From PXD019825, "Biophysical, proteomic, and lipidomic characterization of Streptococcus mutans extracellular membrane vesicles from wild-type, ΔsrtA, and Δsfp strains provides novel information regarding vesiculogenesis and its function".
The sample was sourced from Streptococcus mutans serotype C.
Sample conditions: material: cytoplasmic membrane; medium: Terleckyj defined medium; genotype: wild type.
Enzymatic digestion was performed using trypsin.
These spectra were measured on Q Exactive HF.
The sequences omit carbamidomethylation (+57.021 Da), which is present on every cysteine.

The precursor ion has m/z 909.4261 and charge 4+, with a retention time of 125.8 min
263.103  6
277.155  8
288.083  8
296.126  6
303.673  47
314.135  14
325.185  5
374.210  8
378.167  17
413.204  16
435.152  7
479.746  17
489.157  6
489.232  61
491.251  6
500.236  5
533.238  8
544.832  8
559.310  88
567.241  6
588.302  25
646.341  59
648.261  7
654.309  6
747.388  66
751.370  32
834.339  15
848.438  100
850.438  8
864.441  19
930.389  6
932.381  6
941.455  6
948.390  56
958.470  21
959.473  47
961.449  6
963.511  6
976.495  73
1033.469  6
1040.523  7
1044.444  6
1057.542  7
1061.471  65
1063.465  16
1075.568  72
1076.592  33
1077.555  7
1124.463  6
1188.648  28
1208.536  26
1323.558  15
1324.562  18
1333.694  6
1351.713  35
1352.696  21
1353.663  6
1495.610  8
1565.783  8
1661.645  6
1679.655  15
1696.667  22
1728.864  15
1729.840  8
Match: KTMGDDWNLFDGDSNPLYDVYIVQTTSPSEVK (0.99)
PTMs: none | Molecular formula: C161H240N38O56S | Monoisotopic mass: 3633.6821 Da | Bonds covered: 19 of 31 | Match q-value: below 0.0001 | From protein: Cell division protein FtsX (ftsX, A0AAX1K357) | Protein's organism: Streptococcus mutans | Measured neutral mass: 3633.675 Da | Order not shown by the fragments: K1-D5, G12-D13, S14-N15, P16-L17, D19-V20, P28-K32
Marked peaks: 263.103 [int FD], 277.155 [int LY], 288.083 [int GDD], 296.126 [int PSE-H2O], 314.135 [int PSE], 325.185 [int NPL], 374.210 [int PLY], 378.167 [int YDV], 413.204 [int PSEV], 435.152 [int FDGD], 479.746 [y9-H2O²⁺], 489.232 [int PLYD], 491.251 [int LYDV], 533.238 [b5], 559.310 [y5], 588.302 [int PLYDV], 646.341 [y6], 648.261 [b6], 747.388 [y7], 751.370 [int PLYDVY], 834.339 [b7], 848.438 [y8], 930.389 [b8-H2O], 948.390 [b8], 958.470 [y9-H2O], 959.473 [y9-NH3], 976.495 [y9], 1033.469 [a9], 1044.444 [b9-NH3], 1057.542 [y10-H2O], 1061.471 [b9], 1075.568 [y10], 1188.648 [y11], 1208.536 [b10], 1323.558 [b11], 1324.562 [b11 iso1], 1333.694 [y12-H2O], 1351.713 [y12], 1495.610 [b13], 1565.783 [y14], 1679.655 [b15-NH3], 1696.667 [b15], 1728.864 [y15]